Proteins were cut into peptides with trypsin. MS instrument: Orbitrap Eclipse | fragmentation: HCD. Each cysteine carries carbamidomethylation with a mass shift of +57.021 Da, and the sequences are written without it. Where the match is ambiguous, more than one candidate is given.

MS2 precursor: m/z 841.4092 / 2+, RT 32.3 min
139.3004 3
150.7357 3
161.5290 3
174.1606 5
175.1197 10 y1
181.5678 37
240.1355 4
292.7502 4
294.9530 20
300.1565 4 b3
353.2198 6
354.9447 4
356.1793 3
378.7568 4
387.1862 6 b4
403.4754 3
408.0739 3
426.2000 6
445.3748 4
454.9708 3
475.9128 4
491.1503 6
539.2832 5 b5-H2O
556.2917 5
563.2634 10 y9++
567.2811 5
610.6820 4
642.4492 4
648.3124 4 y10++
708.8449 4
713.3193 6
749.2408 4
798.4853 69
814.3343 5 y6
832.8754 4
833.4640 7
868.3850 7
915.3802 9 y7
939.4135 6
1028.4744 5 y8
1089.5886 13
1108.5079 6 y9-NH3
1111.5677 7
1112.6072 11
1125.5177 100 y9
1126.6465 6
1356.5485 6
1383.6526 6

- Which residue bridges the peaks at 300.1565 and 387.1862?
  The two peaks differ by 87.0297; this matches serine (S), residue mass 87.0320.

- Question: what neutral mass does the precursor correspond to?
  1680.804 Da, calculated as (m/z − 1.00728) × 2.

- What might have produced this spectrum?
  ADLSK[Acetyl]PITEEEHDR
Conf.: 0.99

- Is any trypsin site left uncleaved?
  No.

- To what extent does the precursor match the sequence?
  The calculated m/z is 841.4050, so the error is +5.0 ppm.